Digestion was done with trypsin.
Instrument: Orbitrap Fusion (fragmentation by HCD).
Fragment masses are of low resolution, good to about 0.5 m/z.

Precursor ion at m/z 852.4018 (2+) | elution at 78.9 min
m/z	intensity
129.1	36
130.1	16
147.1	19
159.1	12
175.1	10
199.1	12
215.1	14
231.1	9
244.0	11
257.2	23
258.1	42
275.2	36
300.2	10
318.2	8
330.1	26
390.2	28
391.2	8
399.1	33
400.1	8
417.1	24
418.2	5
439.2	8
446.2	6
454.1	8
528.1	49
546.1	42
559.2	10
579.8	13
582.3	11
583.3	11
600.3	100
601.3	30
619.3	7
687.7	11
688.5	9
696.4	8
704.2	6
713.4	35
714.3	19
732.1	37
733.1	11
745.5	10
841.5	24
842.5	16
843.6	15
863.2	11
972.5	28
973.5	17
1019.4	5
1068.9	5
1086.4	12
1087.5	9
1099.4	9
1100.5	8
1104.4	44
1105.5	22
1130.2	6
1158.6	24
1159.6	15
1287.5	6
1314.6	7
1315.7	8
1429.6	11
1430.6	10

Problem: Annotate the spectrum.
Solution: 147.1 (y1 +K), 275.2 (y2 +Q), 390.2 (y3 +D), 600.3 (y5 +PI), 713.4 (y6 +L), 841.5 (y7 +K), 972.5 (y8 +M), 1158.6 (y9 +W), 579.8 (y9 2+), 1287.5 (y10 +E), 745.5 (y12 2+ +DS), 215.1 (b2 +(ac)-GD), 330.1 (b3 +D), 417.1 (b4 +S), 546.1 (b5 +E), 732.1 (b6 +W), 863.2 (b7 +M), 1104.4 (b9 +KL), 1314.6 (b11 +PI), 1429.6 (b12 +D), 129.1 (y1-H2O), 257.2 (y2-H2O), 258.1 (y2-NH3), 582.3 (y5-H2O), 696.4 (y6-NH3), 399.1 (b4-H2O), 528.1 (b5-H2O), 1086.4 (b9-H2O), 704.2 (a6), 159.1 (imm W), 391.2 (y3 13C), 418.2 (b4 13C), 601.3 (y5 13C), 733.1 (b6 13C), 842.5 (y7 13C), 973.5 (y8 13C), 1087.5 (b9-H2O 13C), 1105.5 (b9 13C), 1159.6 (y9 13C), 1430.6 (b12 13C)

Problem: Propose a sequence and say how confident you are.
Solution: (ac)-GDDSEWMKLPIDQK, almost certain

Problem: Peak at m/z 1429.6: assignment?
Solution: The peak at m/z 1429.6 is the ion b12, which here means the first 12 residues (GDDSEWMKLPID), charge 1+.

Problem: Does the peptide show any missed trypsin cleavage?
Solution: Missed after K8; count 1.

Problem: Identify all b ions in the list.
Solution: b2, b3, b4, b5, b6, b7, b9, b11 and b12.

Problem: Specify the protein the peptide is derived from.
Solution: Cytoskeleton-associated protein 5-A (ckap5-a, Q9PT63), residues 2 to 15 (shared; other genes: 5).